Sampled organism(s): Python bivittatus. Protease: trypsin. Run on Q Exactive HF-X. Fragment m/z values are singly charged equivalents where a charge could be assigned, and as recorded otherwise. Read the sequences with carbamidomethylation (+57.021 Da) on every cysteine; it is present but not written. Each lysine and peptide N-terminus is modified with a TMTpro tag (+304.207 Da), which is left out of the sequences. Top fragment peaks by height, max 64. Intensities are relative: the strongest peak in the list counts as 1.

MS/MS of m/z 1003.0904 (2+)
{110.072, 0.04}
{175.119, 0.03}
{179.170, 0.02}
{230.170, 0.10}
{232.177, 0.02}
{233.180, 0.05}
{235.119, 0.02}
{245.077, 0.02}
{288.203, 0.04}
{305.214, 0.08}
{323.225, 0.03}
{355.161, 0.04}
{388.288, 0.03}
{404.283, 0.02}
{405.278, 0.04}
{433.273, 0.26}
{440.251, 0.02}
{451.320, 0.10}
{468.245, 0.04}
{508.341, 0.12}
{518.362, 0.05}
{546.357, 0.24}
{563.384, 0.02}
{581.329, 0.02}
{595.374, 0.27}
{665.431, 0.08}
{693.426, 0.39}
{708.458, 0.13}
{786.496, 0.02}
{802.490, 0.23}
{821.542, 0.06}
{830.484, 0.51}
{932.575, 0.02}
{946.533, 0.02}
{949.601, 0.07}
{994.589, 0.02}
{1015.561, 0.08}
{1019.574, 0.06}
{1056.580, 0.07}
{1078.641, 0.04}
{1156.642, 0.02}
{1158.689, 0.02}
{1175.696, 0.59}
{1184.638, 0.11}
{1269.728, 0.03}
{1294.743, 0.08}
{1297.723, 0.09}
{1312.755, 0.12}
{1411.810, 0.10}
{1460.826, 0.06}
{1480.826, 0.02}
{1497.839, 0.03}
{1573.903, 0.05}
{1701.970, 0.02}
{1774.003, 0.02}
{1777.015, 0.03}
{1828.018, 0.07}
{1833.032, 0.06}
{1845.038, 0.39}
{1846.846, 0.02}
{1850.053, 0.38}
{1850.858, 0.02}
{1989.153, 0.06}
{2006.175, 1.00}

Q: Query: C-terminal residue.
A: The residue is lysine (K).

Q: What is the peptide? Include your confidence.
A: QLFHPEQLISGK (confidence 99%)

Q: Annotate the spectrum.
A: immonium H at 110.072 | HP internal at 235.119 | whole tag at 305.214 | PEQ internal at 355.161 | a1 at 405.278 | b1 at 433.273 | y1 at 451.320 | PEQL internal at 468.245 | y2 at 508.341 | a2 at 518.362 | b2 at 546.357 | PEQLI internal at 581.329 | y3 at 595.374 | a3 at 665.431 | b3 at 693.426 | y4 at 708.458 | a4 at 802.490 | y5 at 821.542 | b4 at 830.484 | y6-NH3 at 932.575 | y6 at 949.601 | b6 at 1056.580 | y7 at 1078.641 | a7 at 1156.642 | y8 at 1175.696 | b7 at 1184.638 | a8 at 1269.728 | y9-H2O at 1294.743 | b8 at 1297.723 | y9 at 1312.755 | b10 at 1497.839